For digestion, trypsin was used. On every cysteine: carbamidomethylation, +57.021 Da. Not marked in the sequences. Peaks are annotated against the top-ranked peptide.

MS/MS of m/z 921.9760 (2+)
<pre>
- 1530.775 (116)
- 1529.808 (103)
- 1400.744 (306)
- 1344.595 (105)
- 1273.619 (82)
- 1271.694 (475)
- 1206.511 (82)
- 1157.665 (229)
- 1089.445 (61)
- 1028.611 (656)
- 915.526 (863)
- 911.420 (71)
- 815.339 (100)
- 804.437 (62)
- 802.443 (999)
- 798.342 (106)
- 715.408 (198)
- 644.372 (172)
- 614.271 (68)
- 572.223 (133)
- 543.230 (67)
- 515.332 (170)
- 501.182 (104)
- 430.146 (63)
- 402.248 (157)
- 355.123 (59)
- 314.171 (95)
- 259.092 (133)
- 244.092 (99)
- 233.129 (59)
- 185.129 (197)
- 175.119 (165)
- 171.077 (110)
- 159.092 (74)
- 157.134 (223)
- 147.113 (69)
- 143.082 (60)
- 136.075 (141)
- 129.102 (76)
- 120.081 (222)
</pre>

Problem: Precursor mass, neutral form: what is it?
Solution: 1841.937 Da, the result of (m/z minus 1.00728) times 2.

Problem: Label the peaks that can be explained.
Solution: 157.134 (a2); 175.119 (y1); 185.129 (b2); 244.092 (internal Q[Deamidated]N); 259.092 (internal EE); 314.171 (b3); 402.248 (y4); 515.332 (y5); 644.372 (y6); 715.408 (y7); 802.443 (y8); 815.339 (b7); 915.526 (y9); 1028.611 (y10); 1157.665 (y11); 1271.694 (y12); 1400.744 (y13); 1529.808 (y14)

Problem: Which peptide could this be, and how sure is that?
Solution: {"ALEEQ[Deamidated]NELLSAELGGLR": 0.98}

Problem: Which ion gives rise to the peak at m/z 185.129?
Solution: The signal at m/z 185.129 is annotated b2: the first 2 residues (AL), charge 1+.

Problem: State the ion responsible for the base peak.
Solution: That peak, m/z 802.443, is y8: the last 8 residues (SAELGGLR), charge 1+.

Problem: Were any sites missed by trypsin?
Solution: Count: 0.